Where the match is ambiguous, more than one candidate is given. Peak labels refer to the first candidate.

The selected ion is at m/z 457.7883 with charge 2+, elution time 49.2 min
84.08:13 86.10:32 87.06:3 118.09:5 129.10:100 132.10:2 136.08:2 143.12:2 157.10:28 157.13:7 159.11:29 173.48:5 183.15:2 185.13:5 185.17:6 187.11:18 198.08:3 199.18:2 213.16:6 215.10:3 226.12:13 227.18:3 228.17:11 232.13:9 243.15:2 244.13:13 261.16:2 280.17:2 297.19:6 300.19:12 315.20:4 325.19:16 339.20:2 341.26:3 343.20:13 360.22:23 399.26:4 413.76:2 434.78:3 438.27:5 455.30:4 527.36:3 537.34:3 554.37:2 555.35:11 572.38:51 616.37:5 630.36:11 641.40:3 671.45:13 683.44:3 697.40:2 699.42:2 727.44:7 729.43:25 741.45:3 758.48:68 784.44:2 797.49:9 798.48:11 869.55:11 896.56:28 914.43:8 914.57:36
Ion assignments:
y1: 118.09
y2: 232.13
y3: 360.22
y5: 572.38
y6: 671.45
y7: 758.48
b2: 157.10
b3: 244.13
b4: 343.20
b6: 555.35
b7: 683.44
b8: 797.49
y2-NH3: 215.10
y7-NH3: 741.45
b3-H2O: 226.12
b4-H2O: 325.19
b5-H2O: 438.27
b6-H2O: 537.34
a2: 129.10
a4: 315.20
a6: 527.36
parent: 914.57
internal VS-CO: 159.11
internal VI-CO: 185.17
internal VS: 187.11
internal VI: 213.16
internal VK: 228.17
internal KN: 243.15
internal SVI: 300.19
internal IVK: 341.26
internal VSVI: 399.26
internal IVKN: 455.30
imm. K-NH3: 84.08
imm. L/I: 86.10
imm. N: 87.06
Candidate peptides:
1) GVSVIVKNV (firm)
Theoretical neutral mass: 913.5597 Da | Precursor mass error: +2.6 ppm | Bond coverage: 6 of 8 | Source protein: Zinc finger protein 532 (ZNF532, Q9HCE3) | Position in protein: 60-68 | Protein's organism: Homo sapiens

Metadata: The origin of the sample is Homo sapiens. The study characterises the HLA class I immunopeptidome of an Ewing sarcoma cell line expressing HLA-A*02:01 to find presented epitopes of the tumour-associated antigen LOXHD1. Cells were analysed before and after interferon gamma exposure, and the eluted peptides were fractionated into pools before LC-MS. Experimental condition: run type: fraction series; strain: SK-N-MC expressing HLA-A*02:01; material: cells; health: Ewing sarcoma; treatment: untreated; extract: HLA class I peptides (bb7.2 immunoprecipitation); fraction: 7. The peptides were measured without protease digestion. Instrument for these spectra: Orbitrap Fusion.